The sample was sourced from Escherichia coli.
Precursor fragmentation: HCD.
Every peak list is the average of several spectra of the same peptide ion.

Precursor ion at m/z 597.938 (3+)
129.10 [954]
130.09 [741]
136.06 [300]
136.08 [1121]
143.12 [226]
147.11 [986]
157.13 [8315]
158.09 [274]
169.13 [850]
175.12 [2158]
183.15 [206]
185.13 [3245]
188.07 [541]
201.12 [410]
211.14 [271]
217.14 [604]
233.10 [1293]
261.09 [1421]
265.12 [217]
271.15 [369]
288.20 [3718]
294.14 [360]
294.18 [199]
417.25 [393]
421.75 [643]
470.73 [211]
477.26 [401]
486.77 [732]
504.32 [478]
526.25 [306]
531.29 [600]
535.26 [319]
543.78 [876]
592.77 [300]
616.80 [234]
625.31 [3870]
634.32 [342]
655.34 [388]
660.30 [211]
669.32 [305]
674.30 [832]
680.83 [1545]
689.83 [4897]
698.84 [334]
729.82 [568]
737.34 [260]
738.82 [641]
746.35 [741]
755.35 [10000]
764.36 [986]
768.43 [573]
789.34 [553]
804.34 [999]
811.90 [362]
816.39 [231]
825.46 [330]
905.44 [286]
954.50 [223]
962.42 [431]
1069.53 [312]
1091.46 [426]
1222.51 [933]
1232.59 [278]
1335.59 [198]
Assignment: ALMEYDES(ph)LRSELR (about even, 50%) / ALMEYDESLRS(ph)ELR (about even, 45%)
Localization is not certain.
Protein: Small ribosomal subunit protein uS9 (rpsI, P0A7X3); Organism: Escherichia coli
Assignments (top candidate): 175.12 -> y1; 288.20 -> y2; 417.25 -> y3; 470.73 -> y7++; 535.26 -> y8++; 592.77 -> y9++; 674.30 -> y10++; 738.82 -> y11++; 804.34 -> y12++; 185.13 -> b2; 158.09 -> y1-NH3; 421.75 -> y7-H3PO4++; 526.25 -> y8-H2O++; 543.78 -> y9-H3PO4++; 625.31 -> y10-H3PO4++; 689.83 -> y11-H3PO4++; 729.82 -> y11-H2O++; 755.35 -> y12-H3PO4++; 811.90 -> y13-H3PO4++; 157.13 -> a2; 233.10 -> internal ME-CO; 261.09 -> internal ME; 136.08 -> imm. Y